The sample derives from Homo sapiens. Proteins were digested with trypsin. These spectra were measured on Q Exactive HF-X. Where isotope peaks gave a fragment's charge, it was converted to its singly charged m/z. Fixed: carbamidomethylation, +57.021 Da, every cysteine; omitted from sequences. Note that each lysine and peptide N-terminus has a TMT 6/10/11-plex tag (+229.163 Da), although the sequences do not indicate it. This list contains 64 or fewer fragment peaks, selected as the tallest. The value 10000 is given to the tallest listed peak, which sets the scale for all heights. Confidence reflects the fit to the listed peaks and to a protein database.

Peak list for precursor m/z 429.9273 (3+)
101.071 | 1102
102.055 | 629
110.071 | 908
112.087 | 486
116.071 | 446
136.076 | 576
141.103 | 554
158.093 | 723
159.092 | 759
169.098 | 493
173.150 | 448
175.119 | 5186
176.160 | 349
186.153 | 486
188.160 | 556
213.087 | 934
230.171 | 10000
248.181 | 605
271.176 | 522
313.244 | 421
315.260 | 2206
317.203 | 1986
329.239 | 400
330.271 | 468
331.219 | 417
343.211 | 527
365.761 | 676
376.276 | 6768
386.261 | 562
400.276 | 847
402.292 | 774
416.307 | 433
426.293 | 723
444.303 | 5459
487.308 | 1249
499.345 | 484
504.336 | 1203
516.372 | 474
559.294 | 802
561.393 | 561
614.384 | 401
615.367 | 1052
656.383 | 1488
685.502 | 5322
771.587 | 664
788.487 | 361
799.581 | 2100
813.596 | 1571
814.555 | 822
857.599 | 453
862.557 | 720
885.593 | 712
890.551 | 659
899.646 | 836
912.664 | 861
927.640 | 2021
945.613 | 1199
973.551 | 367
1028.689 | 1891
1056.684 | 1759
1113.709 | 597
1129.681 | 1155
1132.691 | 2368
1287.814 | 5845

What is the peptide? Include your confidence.
  ITPDQQK	95%

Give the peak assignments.
immonium Q 101.07
cleaved tag 230.17
a1 315.26
y1 376.28
a2 416.31
b2-H2O 426.29
b2 444.30
y2-NH3 487.31
y2 504.34
y3-H2O 614.38
y3-NH3 615.37
b4 656.38